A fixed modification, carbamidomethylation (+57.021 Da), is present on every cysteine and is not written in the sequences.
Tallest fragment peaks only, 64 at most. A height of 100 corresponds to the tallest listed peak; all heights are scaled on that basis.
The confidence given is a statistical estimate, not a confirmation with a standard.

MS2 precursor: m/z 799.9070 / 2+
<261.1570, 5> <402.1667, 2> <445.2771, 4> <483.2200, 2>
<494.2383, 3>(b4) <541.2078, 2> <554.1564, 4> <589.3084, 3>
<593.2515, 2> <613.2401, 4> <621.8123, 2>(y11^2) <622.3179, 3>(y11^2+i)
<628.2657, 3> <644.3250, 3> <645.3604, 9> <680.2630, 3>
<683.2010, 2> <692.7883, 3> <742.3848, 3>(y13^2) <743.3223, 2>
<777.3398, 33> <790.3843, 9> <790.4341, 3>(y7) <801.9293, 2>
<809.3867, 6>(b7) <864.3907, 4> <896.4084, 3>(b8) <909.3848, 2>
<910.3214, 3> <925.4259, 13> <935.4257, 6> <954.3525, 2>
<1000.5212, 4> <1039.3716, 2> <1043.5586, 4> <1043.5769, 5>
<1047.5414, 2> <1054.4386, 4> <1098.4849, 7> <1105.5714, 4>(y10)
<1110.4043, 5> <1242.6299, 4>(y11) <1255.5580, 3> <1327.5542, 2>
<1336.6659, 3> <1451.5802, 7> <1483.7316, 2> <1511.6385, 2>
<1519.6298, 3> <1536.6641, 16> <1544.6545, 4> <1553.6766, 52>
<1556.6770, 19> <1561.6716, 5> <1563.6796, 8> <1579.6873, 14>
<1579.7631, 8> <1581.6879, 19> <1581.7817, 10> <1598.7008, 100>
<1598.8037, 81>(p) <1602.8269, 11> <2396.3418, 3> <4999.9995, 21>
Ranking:
* DQLHDSLSLNTLDK, probability 90%
Chemical formula: C67H111N19O26
Precursor mass error: +2.9 ppm
Intensity explained: 19%
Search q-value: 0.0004
Measured neutral mass: 1597.799 Da
Order taken from the database: Q2-L3, D5-L7, L9-K14

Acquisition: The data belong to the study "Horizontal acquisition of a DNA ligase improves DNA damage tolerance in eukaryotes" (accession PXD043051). Sample from Adineta vaga. Sample details: material: whole animal soluble protein extract. enzyme=trypsin. For these measurements the instrument was timsTOF Pro.